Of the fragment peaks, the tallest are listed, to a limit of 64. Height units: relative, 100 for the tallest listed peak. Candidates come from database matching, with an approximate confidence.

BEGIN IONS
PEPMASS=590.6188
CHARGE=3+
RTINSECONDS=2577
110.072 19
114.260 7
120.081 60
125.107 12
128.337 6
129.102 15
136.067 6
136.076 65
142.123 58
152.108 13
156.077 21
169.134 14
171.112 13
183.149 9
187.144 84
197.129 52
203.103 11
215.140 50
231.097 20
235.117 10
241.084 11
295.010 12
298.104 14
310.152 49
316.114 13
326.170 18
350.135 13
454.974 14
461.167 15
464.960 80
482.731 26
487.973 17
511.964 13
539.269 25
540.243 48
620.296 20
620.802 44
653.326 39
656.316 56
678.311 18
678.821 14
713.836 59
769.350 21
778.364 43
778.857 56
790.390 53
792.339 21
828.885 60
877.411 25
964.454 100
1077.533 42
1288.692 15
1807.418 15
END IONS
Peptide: LTEADYLSSHLTEGPH (near certain, 99%)
Modified residues: none | Elemental formula: C77H116N20O28 | Cleavages seen: 13 of 15 | Taxon: Homo sapiens | Measured neutral mass: 1768.835 Da | Order taken from the database: T12-E13, G14-P15
Marked peaks:
156.077  y1
310.152  y3
540.243  y5
653.326  y6
790.390  y7
877.411  y8
964.454  y9
482.731  y9²⁺
1077.533  y10
539.269  y10²⁺
620.802  y11²⁺
678.311  y12²⁺
713.836  y13²⁺
778.364  y14²⁺
828.885  y15²⁺
215.140  b2
235.117  y2-H2O
769.350  y14-H2O²⁺
197.129  b2-H2O
326.170  b3-H2O
187.144  a2
203.103  internal TE-CO
231.097  internal TE
298.104  internal EAD-H2O
316.114  internal EAD
350.135  internal ADY
110.072  H immonium
136.076  Y immonium

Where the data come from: Derived from Homo sapiens. Fragmentation used: HCD.